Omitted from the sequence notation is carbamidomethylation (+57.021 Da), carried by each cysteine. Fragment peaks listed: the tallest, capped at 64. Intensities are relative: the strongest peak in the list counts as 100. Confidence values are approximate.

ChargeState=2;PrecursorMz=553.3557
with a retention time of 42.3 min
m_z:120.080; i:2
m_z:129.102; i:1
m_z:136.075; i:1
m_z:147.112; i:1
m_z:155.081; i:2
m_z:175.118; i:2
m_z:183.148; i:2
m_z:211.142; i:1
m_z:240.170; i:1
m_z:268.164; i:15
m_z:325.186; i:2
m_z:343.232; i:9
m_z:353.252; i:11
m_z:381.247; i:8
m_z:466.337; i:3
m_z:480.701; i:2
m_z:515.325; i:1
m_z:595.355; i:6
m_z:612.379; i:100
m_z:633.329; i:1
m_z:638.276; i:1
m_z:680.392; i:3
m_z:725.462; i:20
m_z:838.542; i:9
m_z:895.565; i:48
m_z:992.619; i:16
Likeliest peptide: LPGLIPAGVLR (almost certain, 99%)
Molecular formula: C52H92N14O12 | Error: -4.6 ppm | Cleavages seen: 7 of 10 | Precursor neutral mass: 1104.697 Da
Labelled peaks: {"155.081": "internal PG", "175.118": "y1", "183.148": "a2", "211.142": "b2", "240.170": "a3", "268.164": "b3", "325.186": "internal PAGV", "353.252": "a4", "381.247": "b4", "515.325": "y5", "595.355": "y6-NH3", "612.379": "y6", "725.462": "y7", "838.542": "y8", "895.565": "y9", "992.619": "y10"}

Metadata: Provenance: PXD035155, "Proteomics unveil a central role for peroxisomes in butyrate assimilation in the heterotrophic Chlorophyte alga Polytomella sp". Material from Polytomella sp. SAG 198.80 was analysed. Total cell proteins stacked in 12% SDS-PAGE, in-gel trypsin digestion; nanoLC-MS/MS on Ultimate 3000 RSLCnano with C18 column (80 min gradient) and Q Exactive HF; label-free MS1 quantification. Experimental condition: strain: SAG 198.80; material: cells; medium: HAP medium with acetate (1 gC/L); time: exponential growth phase. Protease: trypsin. MS instrument: Q Exactive HF.